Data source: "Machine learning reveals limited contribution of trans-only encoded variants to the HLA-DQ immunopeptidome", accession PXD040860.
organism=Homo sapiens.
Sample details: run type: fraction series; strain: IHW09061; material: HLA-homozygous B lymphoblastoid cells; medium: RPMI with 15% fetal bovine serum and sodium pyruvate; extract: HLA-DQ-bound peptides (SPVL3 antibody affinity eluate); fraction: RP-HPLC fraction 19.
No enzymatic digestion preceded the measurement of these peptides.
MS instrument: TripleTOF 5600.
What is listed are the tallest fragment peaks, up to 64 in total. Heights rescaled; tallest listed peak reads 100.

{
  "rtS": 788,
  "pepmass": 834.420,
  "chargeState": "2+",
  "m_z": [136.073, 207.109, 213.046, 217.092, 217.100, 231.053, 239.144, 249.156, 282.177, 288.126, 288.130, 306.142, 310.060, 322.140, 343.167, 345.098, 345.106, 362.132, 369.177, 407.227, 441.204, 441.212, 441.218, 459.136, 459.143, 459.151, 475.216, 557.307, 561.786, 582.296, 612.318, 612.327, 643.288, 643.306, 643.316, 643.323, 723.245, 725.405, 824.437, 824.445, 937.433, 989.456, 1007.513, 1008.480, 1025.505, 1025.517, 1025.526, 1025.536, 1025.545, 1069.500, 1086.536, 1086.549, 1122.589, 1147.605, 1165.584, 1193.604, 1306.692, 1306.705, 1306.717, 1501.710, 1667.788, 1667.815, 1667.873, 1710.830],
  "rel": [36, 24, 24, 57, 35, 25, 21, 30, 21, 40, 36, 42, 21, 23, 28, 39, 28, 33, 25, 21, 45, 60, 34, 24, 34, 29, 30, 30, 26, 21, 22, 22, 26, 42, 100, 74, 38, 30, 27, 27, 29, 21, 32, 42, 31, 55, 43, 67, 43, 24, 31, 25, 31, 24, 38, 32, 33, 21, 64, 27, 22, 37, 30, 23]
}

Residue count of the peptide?
15 residues.

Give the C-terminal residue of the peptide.
It is asparagine (N).

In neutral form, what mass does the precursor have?
With 1.00728 as the proton mass, (m/z − 1.00728) × 2 = 1666.825 Da.

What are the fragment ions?
y3 +NDN 362.132
y4 +L 475.216
y6 +PA 643.306
y10 1086.536
b3 +FSA 306.142
b5 +YI 582.296
b7 +KN 824.437
b9 +SN 1025.505
b10 +P 1122.589
b10++ 561.786
b11 +A 1193.604
b12 +L 1306.692
y3-NH3 345.106
y10-NH3 1069.500
b2-H2O 217.100
b3-H2O 288.130
b9-H2O 1007.513
b9-NH3 1008.480
a2 207.109
precursor 1667.815
internal SAY 322.140
internal LND 343.167
imm Y 136.073

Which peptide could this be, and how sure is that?
FSAYIKNSNPALNDN, almost certain

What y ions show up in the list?
y3, y4, y6 and y10.

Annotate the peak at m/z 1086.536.
The ion y10 accounts for m/z 1086.536: the last 10 residues (KNSNPALNDN), charge 1+.

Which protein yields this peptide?
Chloride intracellular channel protein 1 (CLIC1, O00299), residues 114 to 128.